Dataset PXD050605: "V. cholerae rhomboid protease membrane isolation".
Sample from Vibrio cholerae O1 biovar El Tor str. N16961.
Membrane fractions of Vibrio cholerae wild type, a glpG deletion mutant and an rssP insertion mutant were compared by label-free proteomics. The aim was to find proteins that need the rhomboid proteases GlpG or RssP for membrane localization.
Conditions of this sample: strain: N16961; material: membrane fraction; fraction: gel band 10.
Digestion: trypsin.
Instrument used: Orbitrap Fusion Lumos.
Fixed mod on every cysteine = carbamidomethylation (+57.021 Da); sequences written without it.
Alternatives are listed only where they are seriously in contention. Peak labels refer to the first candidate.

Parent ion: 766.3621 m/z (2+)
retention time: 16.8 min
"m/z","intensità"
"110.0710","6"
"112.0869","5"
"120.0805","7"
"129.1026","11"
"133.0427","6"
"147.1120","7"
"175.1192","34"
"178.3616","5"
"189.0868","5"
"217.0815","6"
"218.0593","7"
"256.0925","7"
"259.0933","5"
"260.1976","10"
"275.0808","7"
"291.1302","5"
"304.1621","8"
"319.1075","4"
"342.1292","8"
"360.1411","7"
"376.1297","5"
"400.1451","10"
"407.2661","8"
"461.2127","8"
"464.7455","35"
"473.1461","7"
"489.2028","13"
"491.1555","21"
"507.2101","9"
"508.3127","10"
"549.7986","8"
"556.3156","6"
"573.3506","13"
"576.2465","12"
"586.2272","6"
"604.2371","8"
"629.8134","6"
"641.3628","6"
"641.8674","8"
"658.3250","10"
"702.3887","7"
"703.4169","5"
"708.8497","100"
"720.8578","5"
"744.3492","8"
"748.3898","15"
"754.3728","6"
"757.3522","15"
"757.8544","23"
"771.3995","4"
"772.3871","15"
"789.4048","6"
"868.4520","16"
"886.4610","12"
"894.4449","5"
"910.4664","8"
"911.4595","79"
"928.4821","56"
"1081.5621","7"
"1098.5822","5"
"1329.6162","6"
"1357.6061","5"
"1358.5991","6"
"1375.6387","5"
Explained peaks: 175.1192 y1, 304.1621 y2, 573.3506 y4, 702.3887 y5, 928.4821 y7, 464.7455 y7^2+, 1098.5822 y9, 549.7986 y9^2+, 629.8134 y10^2+, 658.3250 y11^2+, 708.8497 y12^2+, 217.0815 b2, 491.1555 b5, 604.2371 b6, 1357.6061 b12, 556.3156 y4-NH3, 910.4664 y7-H2O, 911.4595 y7-NH3, 1081.5621 y9-NH3, 256.0925 b3-H2O, 473.1461 b5-H2O, 586.2272 b6-H2O, 189.0868 a2, 576.2465 a6, 1329.6162 a12, 757.3522 precursor-H2O^2+, 757.8544 precursor-NH3^2+, 218.0593 int GC, 259.0933 int EE, 275.0808 int GCG, 319.1075 int TGC, 376.1297 int TGCG, 754.3728 int PEEIRE, 112.0869 imm(R-NH3), 133.0427 imm(C(cam)), 1358.5991 b12 M+1
Candidate: DTGCGIPEEIRER, uncertain, 50%; or DTGCGIPEELRER, uncertain, 50%